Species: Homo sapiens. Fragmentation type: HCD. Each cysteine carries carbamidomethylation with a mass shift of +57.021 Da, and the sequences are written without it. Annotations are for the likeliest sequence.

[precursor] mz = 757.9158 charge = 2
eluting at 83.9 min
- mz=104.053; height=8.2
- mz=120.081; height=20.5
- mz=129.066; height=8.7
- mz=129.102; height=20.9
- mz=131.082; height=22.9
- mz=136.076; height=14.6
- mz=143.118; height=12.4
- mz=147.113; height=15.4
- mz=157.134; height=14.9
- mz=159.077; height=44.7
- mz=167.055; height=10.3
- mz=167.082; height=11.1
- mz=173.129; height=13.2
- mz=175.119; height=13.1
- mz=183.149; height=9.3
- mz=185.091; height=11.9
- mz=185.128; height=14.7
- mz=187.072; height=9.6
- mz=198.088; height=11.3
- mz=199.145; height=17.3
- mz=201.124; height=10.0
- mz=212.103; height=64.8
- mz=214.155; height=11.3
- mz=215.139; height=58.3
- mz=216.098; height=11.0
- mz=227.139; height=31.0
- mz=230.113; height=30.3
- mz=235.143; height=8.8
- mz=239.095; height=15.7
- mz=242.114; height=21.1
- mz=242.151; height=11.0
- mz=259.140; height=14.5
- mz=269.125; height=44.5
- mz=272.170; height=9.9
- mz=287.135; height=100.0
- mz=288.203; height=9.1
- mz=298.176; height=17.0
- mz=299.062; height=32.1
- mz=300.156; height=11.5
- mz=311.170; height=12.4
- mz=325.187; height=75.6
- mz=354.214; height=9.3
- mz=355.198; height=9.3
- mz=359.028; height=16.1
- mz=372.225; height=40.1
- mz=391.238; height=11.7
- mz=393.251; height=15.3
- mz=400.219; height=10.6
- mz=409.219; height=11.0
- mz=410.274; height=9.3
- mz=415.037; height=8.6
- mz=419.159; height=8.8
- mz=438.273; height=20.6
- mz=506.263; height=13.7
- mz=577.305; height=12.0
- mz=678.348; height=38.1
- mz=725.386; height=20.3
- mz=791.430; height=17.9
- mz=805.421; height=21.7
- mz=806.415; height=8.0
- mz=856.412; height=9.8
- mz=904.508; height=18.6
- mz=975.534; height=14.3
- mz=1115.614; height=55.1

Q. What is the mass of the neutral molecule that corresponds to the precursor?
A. M = (m/z − 1.00728) × 2 = 1513.817 Da.

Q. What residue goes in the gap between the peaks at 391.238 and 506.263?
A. For a gap of 115.025, the match is aspartate (D), with residue mass 115.027.

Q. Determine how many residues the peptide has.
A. Residue count: 15.

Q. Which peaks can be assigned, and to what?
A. 287.135 is b4+, 325.187 is IPN internal, 212.103 is b3-H2O+, 1115.614 is y10+, 159.077 is b2+, 269.125 is b4-H2O+, 372.225 is a5+, 678.348 is y6+, 230.113 is b3+, 131.082 is a2+, 129.102 is y1-H2O+, 438.273 is IPNL internal, 904.508 is y8+, 791.430 is y7+, 147.113 is y1+, 259.140 is a4+, 506.263 is y4+, 577.305 is y5+, 391.238 is y3+, 242.151 is AGI internal, 400.219 is b5+, 419.159 is TADM internal, 104.053 is immonium M

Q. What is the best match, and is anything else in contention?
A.
  SAAGIPNLITADMIK [99%]

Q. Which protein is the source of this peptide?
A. Bifunctional methylenetetrahydrofolate dehydrogenase/cyclohydrolase, mitochondrial (MTHFD2, P13995), residues 252 to 266.